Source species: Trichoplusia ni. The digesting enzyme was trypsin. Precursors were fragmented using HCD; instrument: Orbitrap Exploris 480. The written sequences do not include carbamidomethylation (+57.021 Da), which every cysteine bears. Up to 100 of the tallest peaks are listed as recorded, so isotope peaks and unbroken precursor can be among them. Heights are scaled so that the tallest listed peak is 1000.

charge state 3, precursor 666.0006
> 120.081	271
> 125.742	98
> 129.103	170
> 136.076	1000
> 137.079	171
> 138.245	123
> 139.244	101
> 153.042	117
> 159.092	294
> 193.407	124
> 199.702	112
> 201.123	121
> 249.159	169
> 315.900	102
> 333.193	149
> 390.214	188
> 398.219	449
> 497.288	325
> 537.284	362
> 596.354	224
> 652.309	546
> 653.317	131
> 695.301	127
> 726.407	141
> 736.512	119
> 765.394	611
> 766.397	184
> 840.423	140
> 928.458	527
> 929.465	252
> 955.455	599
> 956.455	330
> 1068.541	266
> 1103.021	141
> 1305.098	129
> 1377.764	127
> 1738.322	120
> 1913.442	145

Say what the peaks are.
m/z 333.193: y2+
m/z 390.214: y3+
m/z 537.284: y4+
m/z 652.309: y5+
m/z 765.394: y6+
m/z 928.458: y7+
m/z 398.219: b3+
m/z 497.288: b4+
m/z 596.354: b5+
m/z 840.423: b7+
m/z 955.455: b8+
m/z 1068.541: b9+
m/z 129.103: y1-H2O+
m/z 120.081: immonium F
m/z 136.076: immonium Y
m/z 159.092: immonium W
m/z 137.079: immonium Y isotope
m/z 653.317: y5+ isotope
m/z 766.397: y6+ isotope
m/z 929.465: y7+ isotope
m/z 956.455: b8+ isotope

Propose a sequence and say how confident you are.
IFHVVEDDLYIDFGWK
ID confidence: confident

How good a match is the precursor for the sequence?
By calculation the m/z is 665.9999, which means an error of +1.1 ppm.

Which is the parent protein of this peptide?
28S ribosomal protein S28, mitochondrial (LOC113502205, A0A7E5WH30), residues 110 to 125.

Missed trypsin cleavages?
It has none.